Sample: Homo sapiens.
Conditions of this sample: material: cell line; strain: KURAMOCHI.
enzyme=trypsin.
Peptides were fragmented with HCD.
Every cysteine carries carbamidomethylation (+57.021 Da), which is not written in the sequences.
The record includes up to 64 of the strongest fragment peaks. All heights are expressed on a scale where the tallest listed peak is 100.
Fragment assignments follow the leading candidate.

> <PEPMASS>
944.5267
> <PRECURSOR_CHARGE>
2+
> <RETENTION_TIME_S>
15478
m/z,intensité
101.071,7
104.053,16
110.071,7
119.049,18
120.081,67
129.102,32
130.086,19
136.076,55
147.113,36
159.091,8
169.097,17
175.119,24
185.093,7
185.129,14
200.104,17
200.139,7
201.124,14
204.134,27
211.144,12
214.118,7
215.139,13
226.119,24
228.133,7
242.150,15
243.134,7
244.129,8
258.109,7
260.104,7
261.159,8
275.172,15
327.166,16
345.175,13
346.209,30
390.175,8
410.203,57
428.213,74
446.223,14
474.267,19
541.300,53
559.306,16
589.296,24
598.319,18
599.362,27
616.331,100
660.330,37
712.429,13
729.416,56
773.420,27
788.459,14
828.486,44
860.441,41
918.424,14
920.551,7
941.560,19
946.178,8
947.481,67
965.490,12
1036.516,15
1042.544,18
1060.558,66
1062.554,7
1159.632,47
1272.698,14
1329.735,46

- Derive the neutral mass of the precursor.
  M = (m/z − 1.00728) × 2 = 1887.039 Da.

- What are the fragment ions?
  147.113 = y1, 204.134 = y2, 275.172 = y3, 346.209 = y4, 474.267 = y5, 589.296 = y6, 660.330 = y7, 773.420 = y8, 860.441 = y9, 947.481 = y10, 1060.558 = y11, 1159.632 = y12, 1272.698 = y13, 1329.735 = y14, 244.129 = b2, 345.175 = b3, 446.223 = b4, 559.306 = b5, 616.331 = b6, 729.416 = b7, 828.486 = b8, 941.560 = b9, 129.102 = y1-H2O, 130.086 = y1-NH3, 1042.544 = y11-H2O, 226.119 = b2-H2O, 327.166 = b3-H2O, 428.213 = b4-H2O, 541.300 = b5-H2O, 598.319 = b6-H2O, 185.129 = int. LA, 200.104 = int. QA, 201.124 = int. IS, 215.139 = int. LT, 101.071 = immonium Q

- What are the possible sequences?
  [Carbamyl]-SLTTLGLVISSLADQAAGK
Assignment confidence: 0.99

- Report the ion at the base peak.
  m/z 616.331 is assigned as b6, that is, the first 6 residues (SLTTLG), charge 1+.